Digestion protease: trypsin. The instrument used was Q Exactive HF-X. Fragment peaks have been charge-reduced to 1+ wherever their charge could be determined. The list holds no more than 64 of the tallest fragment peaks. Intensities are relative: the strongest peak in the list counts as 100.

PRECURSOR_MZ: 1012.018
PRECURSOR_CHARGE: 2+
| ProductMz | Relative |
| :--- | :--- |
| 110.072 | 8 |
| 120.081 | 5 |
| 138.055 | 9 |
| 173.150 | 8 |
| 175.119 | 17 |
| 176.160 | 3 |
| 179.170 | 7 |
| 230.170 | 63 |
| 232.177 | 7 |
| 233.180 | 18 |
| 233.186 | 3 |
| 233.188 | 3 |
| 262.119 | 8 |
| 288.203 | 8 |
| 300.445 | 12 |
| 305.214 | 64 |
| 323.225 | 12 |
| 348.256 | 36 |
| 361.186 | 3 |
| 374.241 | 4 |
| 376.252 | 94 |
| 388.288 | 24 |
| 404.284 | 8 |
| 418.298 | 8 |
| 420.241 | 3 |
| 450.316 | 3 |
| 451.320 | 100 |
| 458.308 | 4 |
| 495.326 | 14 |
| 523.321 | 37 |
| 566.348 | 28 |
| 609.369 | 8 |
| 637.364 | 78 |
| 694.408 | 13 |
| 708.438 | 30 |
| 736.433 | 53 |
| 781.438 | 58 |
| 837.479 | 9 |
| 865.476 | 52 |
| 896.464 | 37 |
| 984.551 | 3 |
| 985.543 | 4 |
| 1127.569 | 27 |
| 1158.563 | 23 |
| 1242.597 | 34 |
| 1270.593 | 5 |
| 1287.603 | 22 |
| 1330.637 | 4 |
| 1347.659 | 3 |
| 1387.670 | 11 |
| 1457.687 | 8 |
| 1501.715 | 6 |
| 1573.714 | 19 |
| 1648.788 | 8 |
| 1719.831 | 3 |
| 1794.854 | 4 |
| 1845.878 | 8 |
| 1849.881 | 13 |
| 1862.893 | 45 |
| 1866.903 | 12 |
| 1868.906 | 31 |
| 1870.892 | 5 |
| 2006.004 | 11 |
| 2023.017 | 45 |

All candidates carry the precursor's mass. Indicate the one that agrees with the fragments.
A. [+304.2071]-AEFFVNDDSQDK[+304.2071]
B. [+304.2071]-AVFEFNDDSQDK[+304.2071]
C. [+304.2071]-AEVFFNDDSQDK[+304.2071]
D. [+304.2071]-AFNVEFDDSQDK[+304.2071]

Candidate D, [+304.2071]-AFNVEFDDSQDK[+304.2071].

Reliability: 0.99
Ions assigned:
| m/z | ion |
|---|---|
| 451.320 | y1 |
| 376.252 | b1 |
| 637.364 | b3 |
| 305.214 | intact tag |
| 781.438 | y4 |
| 736.433 | b4 |
| 865.476 | b5 |
| 2023.017 | prec |
| 523.321 | b2 |
| 896.464 | y5 |
| 348.256 | a1 |
| 1242.597 | b8 |
| 708.438 | a4 |
| 566.348 | y2 |
| 1127.569 | b7 |
| 1158.563 | y7 |
| 1287.603 | y8 |
| 495.326 | a2 |
| 694.408 | y3 |
| 837.479 | a5 |
| 609.369 | a3 |
| 1457.687 | b10 |
| 262.119 | FN internal |
| 120.081 | imm(F) |
| 361.186 | FNV internal |